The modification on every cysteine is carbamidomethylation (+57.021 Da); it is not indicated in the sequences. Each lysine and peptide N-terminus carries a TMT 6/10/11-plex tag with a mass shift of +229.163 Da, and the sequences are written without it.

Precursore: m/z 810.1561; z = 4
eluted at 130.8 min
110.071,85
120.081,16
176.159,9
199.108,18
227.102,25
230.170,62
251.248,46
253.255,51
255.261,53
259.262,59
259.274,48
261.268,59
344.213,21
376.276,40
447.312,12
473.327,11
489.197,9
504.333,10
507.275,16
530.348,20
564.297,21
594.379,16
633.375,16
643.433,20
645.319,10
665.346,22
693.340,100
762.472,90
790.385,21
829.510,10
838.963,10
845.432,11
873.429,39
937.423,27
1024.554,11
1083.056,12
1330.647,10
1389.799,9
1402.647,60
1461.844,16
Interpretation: NYGEPM(+15.99)HPEFDALTEDRLDPAFAK [90%]
Chemical formula: C139[13C]8H219N33[15N]2O45S | Calculated monoisotopic mass: 3236.5854 Da | Error: +3.1 ppm | Backbone bonds with an ion: 10 of 23 | Measured neutral mass: 3236.595 Da
Marked peaks:
110.071	imm(H)
120.081	imm(F)
230.170	whole tag
344.213	b1
376.276	y1
447.312	y2
489.197	int PEFD
507.275	b2
564.297	b3
594.379	y3
665.346	a4
693.340	b4
762.472	y5
790.385	b5
873.429	b6-CH4SO
937.423	b6

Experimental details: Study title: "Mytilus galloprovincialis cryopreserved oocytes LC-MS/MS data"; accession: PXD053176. Sample origin: Mytilus galloprovincialis. Conditions of this sample: material: oocytes; multiplexed conditions: seawater control, DMSO 1.5 M, ethylene glycol 1.5 M, each cryoprotectant with flash freezing or monitored slow freezing; fraction: 4. Proteolysis: trypsin. The experiment used LTQ Orbitrap Elite as its mass spectrometer.